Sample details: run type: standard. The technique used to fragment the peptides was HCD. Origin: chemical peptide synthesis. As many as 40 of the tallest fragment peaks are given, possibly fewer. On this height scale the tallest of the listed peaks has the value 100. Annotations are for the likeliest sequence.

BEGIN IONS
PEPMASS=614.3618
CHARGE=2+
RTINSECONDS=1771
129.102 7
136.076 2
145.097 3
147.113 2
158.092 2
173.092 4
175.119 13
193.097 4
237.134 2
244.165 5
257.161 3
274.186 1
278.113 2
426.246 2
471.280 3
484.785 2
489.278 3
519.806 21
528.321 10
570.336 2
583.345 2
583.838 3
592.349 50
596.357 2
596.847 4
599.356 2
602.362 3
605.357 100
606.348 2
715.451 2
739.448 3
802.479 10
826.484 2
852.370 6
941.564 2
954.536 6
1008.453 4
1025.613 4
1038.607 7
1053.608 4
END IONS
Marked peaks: [(175.119, "y1"), (274.186, "y2"), (489.278, "y4"), (602.362, "y5"), (715.451, "y6"), (802.479, "y7"), (528.321, "y9^2+"), (173.092, "b2"), (426.246, "b4"), (739.448, "b7"), (826.484, "b8"), (954.536, "b9"), (1053.608, "b10"), (158.092, "y1-NH3"), (257.161, "y2-NH3"), (471.280, "y8-NH3^2+"), (1038.607, "y9-NH3"), (519.806, "y9-NH3^2+"), (570.336, "y10-NH3^2+"), (145.097, "a2"), (1025.613, "a10"), (605.357, "p-H2O^2+")]
Potential peptides:
1) ATPRSLLSQVR: 0.99
Molecular formula: C52H94N18O16
Matched intensity: 67%